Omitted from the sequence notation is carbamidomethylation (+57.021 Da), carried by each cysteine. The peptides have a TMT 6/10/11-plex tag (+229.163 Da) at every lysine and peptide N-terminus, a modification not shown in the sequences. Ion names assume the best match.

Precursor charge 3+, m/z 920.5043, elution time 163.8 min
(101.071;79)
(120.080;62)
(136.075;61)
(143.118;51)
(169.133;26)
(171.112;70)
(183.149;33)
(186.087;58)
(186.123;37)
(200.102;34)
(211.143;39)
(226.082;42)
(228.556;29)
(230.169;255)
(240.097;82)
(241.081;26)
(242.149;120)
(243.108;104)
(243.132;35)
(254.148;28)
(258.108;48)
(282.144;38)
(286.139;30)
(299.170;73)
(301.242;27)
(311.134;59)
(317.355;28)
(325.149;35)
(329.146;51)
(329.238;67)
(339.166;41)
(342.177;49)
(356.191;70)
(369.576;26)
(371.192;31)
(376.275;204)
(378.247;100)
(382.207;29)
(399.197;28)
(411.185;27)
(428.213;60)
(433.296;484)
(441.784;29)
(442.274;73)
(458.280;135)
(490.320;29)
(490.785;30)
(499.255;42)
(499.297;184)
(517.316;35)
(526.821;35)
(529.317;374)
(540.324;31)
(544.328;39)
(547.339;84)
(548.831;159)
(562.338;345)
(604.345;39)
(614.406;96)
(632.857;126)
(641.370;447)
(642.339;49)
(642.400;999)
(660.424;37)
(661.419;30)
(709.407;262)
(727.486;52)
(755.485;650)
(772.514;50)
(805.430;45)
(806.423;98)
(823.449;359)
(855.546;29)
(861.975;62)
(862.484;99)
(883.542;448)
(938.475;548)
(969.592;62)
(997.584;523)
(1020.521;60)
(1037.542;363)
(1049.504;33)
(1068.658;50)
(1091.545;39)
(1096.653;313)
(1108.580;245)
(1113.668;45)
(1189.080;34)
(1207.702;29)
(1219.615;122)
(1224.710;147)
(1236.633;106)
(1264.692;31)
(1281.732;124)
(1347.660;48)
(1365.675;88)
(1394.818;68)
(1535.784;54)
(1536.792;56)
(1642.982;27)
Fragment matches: 642.400: b4 | 755.485: b5 | 938.475: y6 | 997.584: b7 | 433.296: y2 | 883.542: b6 | 529.317: b3 | 1037.542: y7 | 823.449: y5 | 562.338: y3 | 1096.653: b8 | 709.407: y4 | 230.169: tag ion | 1108.580: y8 | 376.275: y1 | 1224.710: b9 | 458.280: b2 | 1281.732: b10 | 1219.615: y9-NH3 | 242.149: int. LQ | 1236.633: y9 | 243.108: int. QN | 806.423: y5-NH3 | 614.406: a4 | 1365.675: y10 | 240.097: int. EQ-H2O | 101.071: imm Q | 299.170: int. QGL | 356.191: int. LQN | 171.112: int. GL | 1394.818: b11 | 329.238: b1 | 120.080: imm F | 969.592: a7 | 1020.521: y7-NH3 | 428.213: int. QGLE | 311.134: int. EQA-H2O | 186.087: int. QG | 1536.792: y12 isotope | 1535.784: y12 | 727.486: a5 | 329.146: int. EQA | 143.118: int. GL-CO | 1068.658: a8 | 342.177: int. QNV | 258.108: int. EQ | 1347.660: y10-H2O | 1091.545: y8-NH3 | 544.328: y3-H2O | 243.132: int. LE | 200.102: int. QA | 371.192: int. LEQ | 286.139: int. AVD | 855.546: a6 | 399.197: int. NVQG | 301.242: a1
ID: VEAILQNVQGLEQAVDNFEGK
Reliability: 0.99
Modifications: only the fixed ones | Theoretical neutral mass: 2758.4907 Da | Bonds covered: 20 of 20 | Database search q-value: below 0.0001 | Protein: BAG cochaperone 3 (BAG3, A0ABI7WYZ1) | Protein positions: 428-448 | Neutral mass: 2758.491 Da

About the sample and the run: Taxonomy: Felis catus. Sample conditions: material: kidney cortex. For digestion, trypsin was used. Acquisition instrument: Orbitrap Fusion Lumos.